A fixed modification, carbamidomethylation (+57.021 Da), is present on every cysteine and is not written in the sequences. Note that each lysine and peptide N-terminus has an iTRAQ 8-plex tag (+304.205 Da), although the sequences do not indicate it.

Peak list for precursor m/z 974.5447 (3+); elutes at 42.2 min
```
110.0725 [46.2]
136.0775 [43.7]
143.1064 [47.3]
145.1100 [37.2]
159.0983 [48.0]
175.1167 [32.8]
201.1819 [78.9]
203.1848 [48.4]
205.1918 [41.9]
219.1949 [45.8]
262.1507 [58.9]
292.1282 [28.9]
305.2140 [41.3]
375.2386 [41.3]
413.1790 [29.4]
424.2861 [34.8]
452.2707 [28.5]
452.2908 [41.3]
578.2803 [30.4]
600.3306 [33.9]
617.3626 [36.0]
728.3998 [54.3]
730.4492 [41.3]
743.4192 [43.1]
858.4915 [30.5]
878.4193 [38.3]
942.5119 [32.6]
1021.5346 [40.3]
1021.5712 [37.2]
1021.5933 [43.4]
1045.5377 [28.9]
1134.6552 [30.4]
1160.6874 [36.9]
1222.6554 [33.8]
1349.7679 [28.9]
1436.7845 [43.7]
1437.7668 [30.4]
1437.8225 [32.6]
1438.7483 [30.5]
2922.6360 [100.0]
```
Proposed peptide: FFEKPLDSQSIYQLIEISR, probability 99%
Molecular formula: C121[13C]14H213N31[15N]2O38 | Theoretical neutral mass: 2920.6160 Da | Precursor error: -1.3 ppm | Intensity explained: 45% | Backbone bonds with an ion: 12 of 18 | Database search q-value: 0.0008 | Precursor neutral mass: 2920.612 Da | Residues whose order the peaks leave open: F1-E3, P5-D7, Q9-S10, I15-E16
Fragment ions:
136.0775 Y immonium
175.1167 y1
262.1507 y2
292.1282 int YQ
305.2140 cleaved tag
375.2386 y3
424.2861 a1
600.3306 y5-NH3
617.3626 y5
728.3998 b3
730.4492 y6
743.4192 b7²⁺
858.4915 y7
942.5119 b11-NH3²⁺
1021.5712 y8
1134.6552 y9
1160.6874 b4
1349.7679 y11
1436.7845 y12

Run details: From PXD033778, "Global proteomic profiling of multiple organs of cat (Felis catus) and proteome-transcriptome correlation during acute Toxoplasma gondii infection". The biological source of the sample is Felis catus. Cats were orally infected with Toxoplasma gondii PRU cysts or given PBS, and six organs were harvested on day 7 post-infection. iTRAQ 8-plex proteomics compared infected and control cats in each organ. Experimental condition: time: 7 days post-infection. Digested with trypsin. MS used: TripleTOF 5600.